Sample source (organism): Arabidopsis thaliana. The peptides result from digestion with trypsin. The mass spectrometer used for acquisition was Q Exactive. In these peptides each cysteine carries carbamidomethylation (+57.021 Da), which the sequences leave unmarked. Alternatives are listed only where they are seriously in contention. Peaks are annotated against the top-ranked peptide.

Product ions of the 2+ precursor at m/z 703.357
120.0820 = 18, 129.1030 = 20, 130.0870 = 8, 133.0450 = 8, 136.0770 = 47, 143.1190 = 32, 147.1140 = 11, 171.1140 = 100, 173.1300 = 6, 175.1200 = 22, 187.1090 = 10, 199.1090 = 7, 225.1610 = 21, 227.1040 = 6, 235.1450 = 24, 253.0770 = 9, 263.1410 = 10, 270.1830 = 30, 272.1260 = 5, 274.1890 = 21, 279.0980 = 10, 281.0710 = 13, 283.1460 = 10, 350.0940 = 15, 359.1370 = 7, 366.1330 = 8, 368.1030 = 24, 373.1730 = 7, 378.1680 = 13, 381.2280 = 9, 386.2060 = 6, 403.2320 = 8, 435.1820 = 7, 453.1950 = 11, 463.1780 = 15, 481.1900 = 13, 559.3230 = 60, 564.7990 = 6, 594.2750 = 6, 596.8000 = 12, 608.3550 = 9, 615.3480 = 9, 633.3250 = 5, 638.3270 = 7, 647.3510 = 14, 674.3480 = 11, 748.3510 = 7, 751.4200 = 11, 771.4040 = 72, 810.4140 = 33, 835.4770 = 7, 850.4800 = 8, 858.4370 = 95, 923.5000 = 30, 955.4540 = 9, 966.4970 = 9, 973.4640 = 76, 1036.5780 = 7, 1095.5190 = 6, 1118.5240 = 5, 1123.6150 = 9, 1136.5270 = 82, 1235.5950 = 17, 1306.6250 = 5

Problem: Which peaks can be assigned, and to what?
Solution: {"b2": 171.1140, "y8": 858.4370, "y10": 1136.5270, "y9": 973.4640, "y7": 771.4040, "y5": 559.3230, "Imm-Y": 136.0770, "a2": 143.1190, "b3": 270.1830, "int VY-CO": 235.1450, "y1": 175.1200, "y2": 274.1890, "y11": 1235.5950, "int VYD": 378.1680, "y6": 674.3480, "int VY": 263.1410, "int YD": 279.0980, "y9-H2O": 955.4540, "y3": 403.2320, "int YDS": 366.1330, "y7++": 386.2060, "y10-H2O": 1118.5240, "int DGV": 272.1260, "y12": 1306.6250}

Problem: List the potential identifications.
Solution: VAVYDSPDGVEVR
Reliability: confident, 99%

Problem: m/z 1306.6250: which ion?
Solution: It is y12 at m/z 1306.6250: the last 12 residues (AVYDSPDGVEVR), charge 1+.

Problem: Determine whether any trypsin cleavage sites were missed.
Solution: No, none.

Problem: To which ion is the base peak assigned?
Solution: The ion b2 gives the peak at m/z 171.1140; it corresponds to the first 2 residues (VA), charge 1+.